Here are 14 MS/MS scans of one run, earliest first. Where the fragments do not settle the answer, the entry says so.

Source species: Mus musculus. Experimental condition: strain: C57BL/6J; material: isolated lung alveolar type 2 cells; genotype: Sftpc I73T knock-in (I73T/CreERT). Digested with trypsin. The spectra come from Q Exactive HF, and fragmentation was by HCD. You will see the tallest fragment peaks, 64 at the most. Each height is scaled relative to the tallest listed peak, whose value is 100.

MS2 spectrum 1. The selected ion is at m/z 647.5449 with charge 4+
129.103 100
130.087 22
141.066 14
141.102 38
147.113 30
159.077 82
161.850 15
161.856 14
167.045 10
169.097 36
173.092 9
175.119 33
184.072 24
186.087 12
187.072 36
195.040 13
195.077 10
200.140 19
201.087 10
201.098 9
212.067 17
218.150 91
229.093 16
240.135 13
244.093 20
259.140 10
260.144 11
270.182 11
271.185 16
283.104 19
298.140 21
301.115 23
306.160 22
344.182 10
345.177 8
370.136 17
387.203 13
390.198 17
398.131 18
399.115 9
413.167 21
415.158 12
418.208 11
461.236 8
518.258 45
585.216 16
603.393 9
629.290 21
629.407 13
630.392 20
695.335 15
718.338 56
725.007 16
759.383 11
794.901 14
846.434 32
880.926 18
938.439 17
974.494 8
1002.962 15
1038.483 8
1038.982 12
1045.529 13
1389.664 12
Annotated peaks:
* 129.103 = y1-H2O
* 130.087 = y1-NH3
* 141.102 = int PA-CO
* 147.113 = y1
* 159.077 = a2
* 169.097 = int PA
* 173.092 = int AE-CO
* 186.087 = int AN
* 187.072 = b2
* 200.140 = y2-H2O
* 201.087 = int AE
* 201.098 = int NN-CO
* 218.150 = y2
* 229.093 = int NN
* 244.093 = int DQ
* 283.104 = b3-H2O
* 298.140 = int PAE
* 301.115 = b3
* 345.177 = int KTD
* 390.198 = y4
* 398.131 = b4-NH3
* 413.167 = int PAEN(deam)
* 415.158 = b4
* 461.236 = y5
* 518.258 = y6
* 585.216 = int PAEN(deam)GD
* 629.290 = y7-H2O
* 695.335 = y14²⁺
* 718.338 = y8
* 725.007 = y22³⁺
* 759.383 = y15²⁺
* 794.901 = y16²⁺
* 846.434 = y9
* 880.926 = y18²⁺
* 938.439 = y19²⁺
* 974.494 = y10
* 1002.962 = y20²⁺
* 1038.483 = y21²⁺
* 1038.982 = y21²⁺+i
* 1045.529 = y11
* 1389.664 = y14
Proposed sequence: DANNPAEN(deam)GDAKTDQAQKAEGAGDAK - 98%

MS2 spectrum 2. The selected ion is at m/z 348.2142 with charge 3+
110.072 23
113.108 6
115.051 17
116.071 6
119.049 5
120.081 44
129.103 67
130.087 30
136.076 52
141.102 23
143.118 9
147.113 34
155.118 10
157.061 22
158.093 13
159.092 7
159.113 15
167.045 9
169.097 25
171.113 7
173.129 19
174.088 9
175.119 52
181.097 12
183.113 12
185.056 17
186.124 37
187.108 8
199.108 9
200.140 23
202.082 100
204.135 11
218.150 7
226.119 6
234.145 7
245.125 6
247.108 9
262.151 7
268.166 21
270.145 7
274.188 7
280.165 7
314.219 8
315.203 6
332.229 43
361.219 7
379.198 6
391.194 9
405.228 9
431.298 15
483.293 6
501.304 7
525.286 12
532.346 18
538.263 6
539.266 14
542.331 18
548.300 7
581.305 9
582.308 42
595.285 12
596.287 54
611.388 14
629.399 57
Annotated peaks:
* 129.103 = y1-H2O
* 130.087 = y1-NH3
* 147.113 = y1
* 159.113 = a2
* 169.097 = b2-H2O
* 187.108 = b2
* 314.219 = y2-H2O
* 315.203 = y5²⁺
* 332.229 = y2
* 431.298 = y3
* 483.293 = int PTVK(cam)
* 532.346 = y4
* 611.388 = y5-H2O
* 629.399 = y5
Proposed sequence: VSNLPTVK(cam)K - 75%; alternatively something else - 25%

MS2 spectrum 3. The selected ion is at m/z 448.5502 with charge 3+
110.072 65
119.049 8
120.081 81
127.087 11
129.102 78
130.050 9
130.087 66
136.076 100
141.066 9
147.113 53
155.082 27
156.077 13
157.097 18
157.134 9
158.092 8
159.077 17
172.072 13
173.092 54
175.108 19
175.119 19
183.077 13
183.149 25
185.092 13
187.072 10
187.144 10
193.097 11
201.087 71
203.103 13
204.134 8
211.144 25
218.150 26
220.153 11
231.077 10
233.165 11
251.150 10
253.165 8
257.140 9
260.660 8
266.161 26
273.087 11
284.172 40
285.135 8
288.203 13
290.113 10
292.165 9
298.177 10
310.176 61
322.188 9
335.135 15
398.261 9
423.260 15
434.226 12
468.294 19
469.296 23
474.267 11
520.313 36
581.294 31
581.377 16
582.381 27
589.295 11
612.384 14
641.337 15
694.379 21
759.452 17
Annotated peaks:
* 129.102 = y1-H2O
* 130.087 = y1-NH3
* 136.076 = imm. Y
* 147.113 = y1
* 172.072 = b2
* 260.660 = y4²⁺
* 292.165 = y2-H2O
* 298.177 = int SPL
* 310.176 = y2
* 335.135 = b3
* 423.260 = y3
* 520.313 = y4
Proposed sequence: NGYTGENSPLYK picked at isotope +1 - 99%

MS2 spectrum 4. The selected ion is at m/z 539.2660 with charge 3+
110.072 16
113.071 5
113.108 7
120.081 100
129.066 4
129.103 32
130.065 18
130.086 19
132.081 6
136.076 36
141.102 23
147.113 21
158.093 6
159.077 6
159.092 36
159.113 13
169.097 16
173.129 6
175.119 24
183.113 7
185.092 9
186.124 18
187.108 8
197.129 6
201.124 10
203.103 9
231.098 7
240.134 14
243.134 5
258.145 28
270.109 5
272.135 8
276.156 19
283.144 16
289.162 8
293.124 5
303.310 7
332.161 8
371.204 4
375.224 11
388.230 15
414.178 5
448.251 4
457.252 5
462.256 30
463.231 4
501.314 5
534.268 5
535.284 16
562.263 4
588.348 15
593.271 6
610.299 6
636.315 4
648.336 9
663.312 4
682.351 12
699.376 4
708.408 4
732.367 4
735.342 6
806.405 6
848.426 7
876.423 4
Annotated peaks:
* 120.081 = imm. F
* 129.103 = y1-H2O
* 130.086 = y1-NH3
* 136.076 = imm. Y
* 147.113 = y1
* 159.077 = int GT
* 159.092 = imm. W
* 159.113 = int SV-CO
* 169.097 = int SV-H2O
* 187.108 = int SV
* 258.145 = y2-H2O
* 276.156 = y2
* 375.224 = y3
* 462.256 = y4
* 593.271 = b4-NH3
* 610.299 = b4
* 648.336 = y5
* 735.342 = b12²⁺
* 806.405 = y7
Proposed sequence: (cam)-FYKNAEGTWSVEK - 45%; alternatively FYK(cam)NAEGTWSVEK - 30%; alternatively something else - 25%
The fragments leave the site open.

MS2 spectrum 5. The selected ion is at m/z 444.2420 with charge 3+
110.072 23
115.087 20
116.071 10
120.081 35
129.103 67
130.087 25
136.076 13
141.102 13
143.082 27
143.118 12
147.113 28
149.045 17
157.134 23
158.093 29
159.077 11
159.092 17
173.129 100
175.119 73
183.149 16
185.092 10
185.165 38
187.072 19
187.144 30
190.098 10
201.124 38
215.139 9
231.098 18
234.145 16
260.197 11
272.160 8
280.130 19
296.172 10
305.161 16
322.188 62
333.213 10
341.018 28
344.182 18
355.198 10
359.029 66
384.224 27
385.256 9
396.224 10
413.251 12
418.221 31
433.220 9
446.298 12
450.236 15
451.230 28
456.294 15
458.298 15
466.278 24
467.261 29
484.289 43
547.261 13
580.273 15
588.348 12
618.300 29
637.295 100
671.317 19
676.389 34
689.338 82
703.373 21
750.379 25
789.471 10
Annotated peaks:
* 120.081 = imm. F
* 158.093 = a1
* 175.119 = y1
* 296.172 = b2-H2O
* 305.161 = y2-NH3
* 322.188 = y2
* 385.256 = a3
* 396.224 = b3-NH3
* 413.251 = b3
* 433.220 = y3-H2O
* 451.230 = y3
* 456.294 = a4
* 466.278 = b4-H2O
* 467.261 = b4-NH3
* 484.289 = b4
* 580.273 = y4
* 637.295 = y5
* 750.379 = y6
Proposed sequence: (cam)-QKVAPLGEEFR - 40%; alternatively QK(cam)VAPLGEEFR - 35%; alternatively something else - 25%
The fragments leave the site open.

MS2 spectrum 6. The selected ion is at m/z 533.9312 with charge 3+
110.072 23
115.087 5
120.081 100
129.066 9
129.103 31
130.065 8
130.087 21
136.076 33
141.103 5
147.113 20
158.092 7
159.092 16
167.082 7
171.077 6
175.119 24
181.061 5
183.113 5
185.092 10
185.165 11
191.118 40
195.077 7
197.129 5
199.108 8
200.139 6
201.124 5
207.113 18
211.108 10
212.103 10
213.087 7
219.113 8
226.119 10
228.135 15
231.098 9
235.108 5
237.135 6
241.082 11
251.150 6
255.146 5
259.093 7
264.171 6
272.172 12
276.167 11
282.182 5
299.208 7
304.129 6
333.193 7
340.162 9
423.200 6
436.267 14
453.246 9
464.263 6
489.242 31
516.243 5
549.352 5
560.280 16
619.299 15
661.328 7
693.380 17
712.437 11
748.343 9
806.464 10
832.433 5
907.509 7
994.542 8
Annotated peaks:
* 110.072 = imm. H
* 120.081 = imm. F
* 158.092 = y1-NH3
* 175.119 = y1
* 191.118 = a2
* 219.113 = b2
* 255.146 = y2-NH3
* 272.172 = y2
* 693.380 = y5
* 806.464 = y6
* 907.509 = y7
* 994.542 = y8
Proposed sequence: AFEEESTLNH(cam)IPR - 70%; alternatively something else - 30%

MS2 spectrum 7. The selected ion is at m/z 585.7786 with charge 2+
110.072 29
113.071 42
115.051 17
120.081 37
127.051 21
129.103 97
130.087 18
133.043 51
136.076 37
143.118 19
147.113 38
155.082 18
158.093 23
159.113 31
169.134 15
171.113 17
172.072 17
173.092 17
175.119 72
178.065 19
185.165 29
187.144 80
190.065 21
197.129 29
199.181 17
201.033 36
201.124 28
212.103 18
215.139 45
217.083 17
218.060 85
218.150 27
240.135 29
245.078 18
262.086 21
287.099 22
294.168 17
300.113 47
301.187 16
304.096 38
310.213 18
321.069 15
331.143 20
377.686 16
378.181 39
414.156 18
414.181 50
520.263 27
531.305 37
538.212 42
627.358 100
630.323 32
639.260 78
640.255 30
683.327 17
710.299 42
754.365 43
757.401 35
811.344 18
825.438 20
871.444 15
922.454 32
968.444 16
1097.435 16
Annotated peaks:
* 158.093 = y1-NH3
* 175.119 = y1
* 300.113 = b2
* 414.156 = b3
* 531.305 = y4
* 640.255 = b5
* 757.401 = y6
* 871.444 = y7
Proposed sequence: C(pyrocam)RNPEWGLR - 40%; alternatively something else - 60%

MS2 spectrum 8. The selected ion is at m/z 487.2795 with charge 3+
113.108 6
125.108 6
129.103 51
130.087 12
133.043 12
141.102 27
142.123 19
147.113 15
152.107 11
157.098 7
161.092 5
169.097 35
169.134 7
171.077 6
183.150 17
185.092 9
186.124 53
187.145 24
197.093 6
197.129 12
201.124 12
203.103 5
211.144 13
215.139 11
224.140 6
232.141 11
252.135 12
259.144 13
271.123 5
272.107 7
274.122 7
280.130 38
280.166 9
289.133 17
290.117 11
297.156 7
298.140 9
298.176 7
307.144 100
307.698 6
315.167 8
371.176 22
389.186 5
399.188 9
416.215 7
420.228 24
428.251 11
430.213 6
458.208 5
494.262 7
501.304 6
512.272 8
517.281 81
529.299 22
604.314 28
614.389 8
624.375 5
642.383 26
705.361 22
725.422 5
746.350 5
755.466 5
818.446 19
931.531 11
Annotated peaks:
* 129.103 = y1-H2O
* 130.087 = y1-NH3
* 133.043 = imm. C(cam)
* 147.113 = y1
* 157.098 = int SP-CO
* 183.150 = int PL-CO
* 185.092 = int SP
* 187.145 = a2
* 197.129 = b2-H2O
* 211.144 = int PL
* 215.139 = b2
* 259.144 = y4²⁺
* 274.122 = int LC(cam)
* 280.166 = int SPL-H2O
* 289.133 = y2-H2O
* 290.117 = y2-NH3
* 297.156 = int EK(cam)-H2O
* 298.176 = int SPL
* 307.144 = y2
* 315.167 = int EK(cam)
* 371.176 = int PLC(cam)
* 416.215 = int TEK(cam)
* 420.228 = y3
* 428.251 = int EK(cam)I
* 458.208 = int SPLC(cam)
* 501.304 = a4
* 512.272 = b4-NH3
* 517.281 = y4
* 529.299 = b4
* 604.314 = y5
* 614.389 = a5
* 624.375 = b5-H2O
* 642.383 = b5
* 705.361 = y6
* 755.466 = b6
* 818.446 = y7
* 931.531 = y8
Proposed sequence: LTEK(cam)ILTSPLC(cam)K - 65%; alternatively LTE(cam)KILTSPLC(cam)K - 10%; alternatively something else - 25%
The fragments leave the site open.

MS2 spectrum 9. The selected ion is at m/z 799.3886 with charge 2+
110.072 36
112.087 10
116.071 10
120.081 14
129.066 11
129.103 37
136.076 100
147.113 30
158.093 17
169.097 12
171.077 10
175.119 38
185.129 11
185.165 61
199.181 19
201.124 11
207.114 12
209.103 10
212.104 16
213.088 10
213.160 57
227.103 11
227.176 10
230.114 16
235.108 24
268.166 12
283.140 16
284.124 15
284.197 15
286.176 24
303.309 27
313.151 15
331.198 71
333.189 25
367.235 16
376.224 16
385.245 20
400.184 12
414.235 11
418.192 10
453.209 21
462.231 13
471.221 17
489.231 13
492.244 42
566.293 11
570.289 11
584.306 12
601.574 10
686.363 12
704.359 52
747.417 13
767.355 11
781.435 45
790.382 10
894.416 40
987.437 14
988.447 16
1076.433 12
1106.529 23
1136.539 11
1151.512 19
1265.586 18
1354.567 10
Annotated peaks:
* 112.087 = imm. R-NH3
* 158.093 = y1-NH3
* 175.119 = y1
* 199.181 = a2
* 227.176 = b2
* 284.197 = b3
* 333.189 = y3
* 462.231 = y4
* 492.244 = b5
* 704.359 = y6
* 790.382 = prec-H2O²⁺
* 894.416 = b9
* 1106.529 = y10
* 1136.539 = b11
* 1265.586 = b12
* 1354.567 = y13-NH3
Proposed sequence: ILGADTSVDLEETGR with a sodium ion in place of a proton (+21.982 Da); the site is not settled - 90%

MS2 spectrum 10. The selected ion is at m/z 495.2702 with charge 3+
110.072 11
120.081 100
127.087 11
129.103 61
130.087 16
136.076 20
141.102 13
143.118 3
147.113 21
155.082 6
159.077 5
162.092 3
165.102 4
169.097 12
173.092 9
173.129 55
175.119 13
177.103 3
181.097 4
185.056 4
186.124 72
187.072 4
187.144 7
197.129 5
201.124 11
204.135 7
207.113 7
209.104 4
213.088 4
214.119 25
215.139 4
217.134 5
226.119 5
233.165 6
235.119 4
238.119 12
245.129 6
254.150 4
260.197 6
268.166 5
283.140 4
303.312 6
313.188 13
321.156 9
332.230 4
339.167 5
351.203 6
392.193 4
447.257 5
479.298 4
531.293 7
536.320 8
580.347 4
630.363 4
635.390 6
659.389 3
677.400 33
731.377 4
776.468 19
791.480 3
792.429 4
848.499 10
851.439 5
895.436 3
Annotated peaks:
* 120.081 = imm. F
* 129.103 = y1-H2O
* 130.087 = y1-NH3
* 147.113 = y1
* 173.129 = a2
* 201.124 = b2
* 214.119 = int GGV
* 313.188 = int GGVV
* 351.203 = y3
* 536.320 = y4
* 635.390 = y5
* 791.480 = y7
* 848.499 = y8
Proposed sequence: SLFSSNGGVVK(cam)GFK - 70%; alternatively something else - 30%

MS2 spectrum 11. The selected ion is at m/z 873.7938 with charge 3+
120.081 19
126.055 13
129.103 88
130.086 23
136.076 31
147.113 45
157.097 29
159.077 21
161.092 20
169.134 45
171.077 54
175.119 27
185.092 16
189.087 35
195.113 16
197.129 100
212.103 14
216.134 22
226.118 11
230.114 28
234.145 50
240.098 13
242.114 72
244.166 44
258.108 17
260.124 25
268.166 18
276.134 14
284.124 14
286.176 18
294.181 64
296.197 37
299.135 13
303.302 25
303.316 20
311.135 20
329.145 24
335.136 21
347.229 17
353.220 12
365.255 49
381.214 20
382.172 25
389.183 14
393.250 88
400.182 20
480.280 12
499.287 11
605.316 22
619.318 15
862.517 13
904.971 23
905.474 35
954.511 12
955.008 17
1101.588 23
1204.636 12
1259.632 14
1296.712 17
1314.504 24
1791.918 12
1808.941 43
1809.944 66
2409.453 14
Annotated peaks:
* 129.103 = y1-H2O
* 130.086 = y1-NH3
* 147.113 = y1
* 161.092 = a2
* 171.077 = b2-H2O
* 189.087 = b2
* 212.103 = int SAA-H2O
* 216.134 = y2-H2O
* 230.114 = int SAA
* 234.145 = y2
* 242.114 = b3-H2O
* 260.124 = b3
* 294.181 = int PPV
* 296.197 = int PVV
* 347.229 = y3
* 381.214 = int SPPV
* 393.250 = int PPVV
* 400.182 = b5-H2O
* 480.280 = int PVVPS
* 605.316 = y5
* 905.474 = y16²⁺
* 955.008 = y17²⁺
* 1101.588 = y20²⁺
* 1296.712 = y11
* 1791.918 = y16-H2O
Proposed sequence: TSAASPPVVPSAEQ(deam)PRPIVEEELSK - 35%; alternatively TSAASPPVVPSAEQPRPIVEEELSK picked at isotope +1 - 35%; alternatively something else - 30%
The 1 Da shift has two readings: isotope or deamidation.

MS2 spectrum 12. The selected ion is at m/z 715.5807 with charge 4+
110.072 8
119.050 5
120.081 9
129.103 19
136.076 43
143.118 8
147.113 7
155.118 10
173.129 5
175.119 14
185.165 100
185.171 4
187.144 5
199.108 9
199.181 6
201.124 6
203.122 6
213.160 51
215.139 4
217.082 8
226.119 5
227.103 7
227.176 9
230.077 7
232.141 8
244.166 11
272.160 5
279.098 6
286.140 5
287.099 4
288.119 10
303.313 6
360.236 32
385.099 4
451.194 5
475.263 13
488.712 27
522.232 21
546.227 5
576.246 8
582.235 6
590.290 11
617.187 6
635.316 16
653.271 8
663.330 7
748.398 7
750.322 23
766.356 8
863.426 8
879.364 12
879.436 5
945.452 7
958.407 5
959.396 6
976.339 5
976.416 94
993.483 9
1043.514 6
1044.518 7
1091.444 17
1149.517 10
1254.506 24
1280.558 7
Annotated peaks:
* 110.072 = imm. H
* 136.076 = imm. Y
* 175.119 = y1
* 185.165 = a2
* 199.108 = int PE-CO
* 199.181 = int IL-CO
* 213.160 = b2
* 217.082 = int SE
* 227.103 = int PE
* 227.176 = int IL
* 230.077 = int DN
* 232.141 = y2
* 279.098 = int YD
* 286.140 = int DGL
* 287.099 = int NDG
* 360.236 = y3
* 451.194 = int PSEH
* 475.263 = y4
* 488.712 = y8²⁺
* 522.232 = int PSEHA
* 546.227 = y9²⁺
* 590.290 = y5
* 617.187 = int PEC(cam)DD
* 635.316 = int PSEHAI
* 750.322 = y6
* 879.364 = y7
* 958.407 = y8-H2O
* 959.396 = y8-NH3
* 976.416 = y8
* 1091.444 = y9
* 1254.506 = y10
Proposed sequence: LVMPSEHAILDNDGLYDPEC(cam)DDKGR - 90%

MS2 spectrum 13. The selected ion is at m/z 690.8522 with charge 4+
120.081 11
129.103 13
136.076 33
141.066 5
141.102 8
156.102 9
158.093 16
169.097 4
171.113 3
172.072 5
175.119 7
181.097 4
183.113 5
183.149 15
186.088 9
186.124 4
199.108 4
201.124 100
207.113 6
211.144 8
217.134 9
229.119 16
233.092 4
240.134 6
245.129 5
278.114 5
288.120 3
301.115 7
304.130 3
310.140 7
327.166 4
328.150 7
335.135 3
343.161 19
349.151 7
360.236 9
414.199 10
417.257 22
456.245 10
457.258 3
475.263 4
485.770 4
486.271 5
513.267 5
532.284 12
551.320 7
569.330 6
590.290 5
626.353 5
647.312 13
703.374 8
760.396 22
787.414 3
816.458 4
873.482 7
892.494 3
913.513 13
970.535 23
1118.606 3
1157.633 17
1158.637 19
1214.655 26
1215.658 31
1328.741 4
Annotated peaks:
* 120.081 = imm. F
* 136.076 = imm. Y
* 158.093 = y1-NH3
* 171.113 = int TP-CO
* 172.072 = int NG
* 175.119 = y1
* 181.097 = int TP-H2O
* 183.149 = int LP-CO
* 186.088 = int NA
* 199.108 = int TP
* 201.124 = a2
* 211.144 = int LP
* 217.134 = int PF-CO
* 229.119 = b2
* 245.129 = int PF
* 278.114 = int YN
* 288.120 = int GET
* 301.115 = int NGE
* 310.140 = int ETP-H2O
* 328.150 = int ETP
* 335.135 = int YNG
* 343.161 = b3
* 349.151 = int NAY
* 414.199 = b4
* 417.257 = y3
* 456.245 = int PTEK
* 485.770 = y8²⁺
* 486.271 = y8²⁺+i
* 532.284 = y4
* 569.330 = int PTEKL
* 647.312 = y5
* 760.396 = y6
* 873.482 = y7
* 970.535 = y8
* 1214.655 = y10
* 1215.658 = y10+i
Proposed sequence: DINAYNGETPTEKLPFPIIDDK(cam)GR - 20%; alternatively DINAYNGETPTEK(cam)LPFPIIDDKGR - 5%; alternatively something else - 75%
The fragments leave the site open.

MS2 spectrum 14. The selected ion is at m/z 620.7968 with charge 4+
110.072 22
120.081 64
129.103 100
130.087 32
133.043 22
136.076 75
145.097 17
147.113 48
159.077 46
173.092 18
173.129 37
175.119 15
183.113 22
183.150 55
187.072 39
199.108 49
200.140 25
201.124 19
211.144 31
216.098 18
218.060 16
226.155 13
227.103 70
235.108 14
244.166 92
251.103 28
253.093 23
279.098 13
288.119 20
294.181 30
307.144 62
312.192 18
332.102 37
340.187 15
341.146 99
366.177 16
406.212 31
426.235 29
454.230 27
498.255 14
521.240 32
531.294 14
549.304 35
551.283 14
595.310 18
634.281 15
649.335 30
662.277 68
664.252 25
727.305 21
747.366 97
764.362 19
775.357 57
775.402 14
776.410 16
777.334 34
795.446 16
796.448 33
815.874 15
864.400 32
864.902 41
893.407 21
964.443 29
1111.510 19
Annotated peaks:
* 120.081 = imm. F
* 129.103 = y1-H2O
* 130.087 = y1-NH3
* 133.043 = imm. C(cam)
* 147.113 = y1
* 159.077 = a2
* 187.072 = b2
* 288.119 = int TAD
* 294.181 = int PLT-H2O
* 307.144 = y2
* 312.192 = int PLT
* 406.212 = y3
* 498.255 = int PLTAD
* 521.240 = y4
* 595.310 = int PPLTAD
* 634.281 = a6
* 649.335 = y5
* 662.277 = b6
* 747.366 = a7
* 764.362 = y6
* 775.357 = b7
* 893.407 = y7
* 964.443 = y8
* 1111.510 = y9
Proposed sequence: DAIPENLPPLTADFAEDKDVC(cam)K plus a sodium ion in place of a proton (+21.982 Da), site not determined - 90%